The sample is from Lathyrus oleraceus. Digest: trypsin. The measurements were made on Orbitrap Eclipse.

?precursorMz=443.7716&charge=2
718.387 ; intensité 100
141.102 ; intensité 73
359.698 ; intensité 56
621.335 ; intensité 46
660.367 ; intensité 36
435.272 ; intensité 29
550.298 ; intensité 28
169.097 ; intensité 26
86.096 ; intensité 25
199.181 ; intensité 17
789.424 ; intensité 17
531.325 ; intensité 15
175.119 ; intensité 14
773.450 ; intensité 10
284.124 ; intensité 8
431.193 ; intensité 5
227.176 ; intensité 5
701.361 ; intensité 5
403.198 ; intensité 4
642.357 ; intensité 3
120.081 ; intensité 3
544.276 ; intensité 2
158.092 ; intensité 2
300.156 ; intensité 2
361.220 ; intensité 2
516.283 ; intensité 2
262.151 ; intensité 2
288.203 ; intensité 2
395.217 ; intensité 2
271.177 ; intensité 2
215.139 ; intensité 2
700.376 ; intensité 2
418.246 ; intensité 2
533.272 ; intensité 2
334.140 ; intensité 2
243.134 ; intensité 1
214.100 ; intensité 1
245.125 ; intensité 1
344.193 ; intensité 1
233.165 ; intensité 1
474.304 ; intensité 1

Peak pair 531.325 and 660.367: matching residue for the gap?
The residue matching the gap of 129.042 is glutamate (E), residue mass 129.043.

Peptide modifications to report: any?
No.

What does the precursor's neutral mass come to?
885.529 Da [(m/z − 1.00728) × 2].

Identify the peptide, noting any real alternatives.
{"ILEGLVSR": "near certain"}

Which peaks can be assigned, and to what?
175.119  y_1
262.151  y_2
361.220  y_3
474.304  y_4
531.325  y_5
660.367  y_6
773.450  y_7
227.176  b_2
158.092  y_1-NH3
245.125  y_2-NH3
344.193  y_3-NH3
642.357  y_6-H2O
199.181  a_2
300.156  int(LEG)
86.096  Imm-L/I